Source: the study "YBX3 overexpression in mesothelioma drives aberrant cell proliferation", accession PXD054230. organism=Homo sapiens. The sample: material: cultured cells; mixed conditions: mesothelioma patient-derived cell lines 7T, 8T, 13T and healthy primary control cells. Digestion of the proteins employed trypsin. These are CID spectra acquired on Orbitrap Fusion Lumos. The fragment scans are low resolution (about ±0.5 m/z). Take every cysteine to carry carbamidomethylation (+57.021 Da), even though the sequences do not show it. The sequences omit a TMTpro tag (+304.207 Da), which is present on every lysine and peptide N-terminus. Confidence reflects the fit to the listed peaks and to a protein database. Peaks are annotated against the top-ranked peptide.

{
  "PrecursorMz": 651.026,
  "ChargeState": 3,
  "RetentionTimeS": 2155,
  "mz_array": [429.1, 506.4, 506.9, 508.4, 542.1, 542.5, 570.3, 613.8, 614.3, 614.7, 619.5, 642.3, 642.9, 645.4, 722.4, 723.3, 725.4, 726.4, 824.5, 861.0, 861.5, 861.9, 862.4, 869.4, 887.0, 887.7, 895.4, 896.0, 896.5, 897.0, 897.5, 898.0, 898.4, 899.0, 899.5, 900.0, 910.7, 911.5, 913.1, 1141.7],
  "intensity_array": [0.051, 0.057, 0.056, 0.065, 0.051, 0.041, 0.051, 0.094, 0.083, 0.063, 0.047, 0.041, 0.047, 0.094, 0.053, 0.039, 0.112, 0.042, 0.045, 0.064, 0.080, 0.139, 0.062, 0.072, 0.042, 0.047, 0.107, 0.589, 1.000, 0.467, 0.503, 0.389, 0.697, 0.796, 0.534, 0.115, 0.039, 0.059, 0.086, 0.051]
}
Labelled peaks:
ion	m/z
y2	508.4
y4	725.4
y6	869.4
b4++	506.4
b7++	613.8
b8++	642.3
b9++	722.4
p-H2O+++	645.4
y4 13C	726.4
What it could be: {"KGGCAGSGCGK": "70%"}
Neutral mass: 1950.056 Da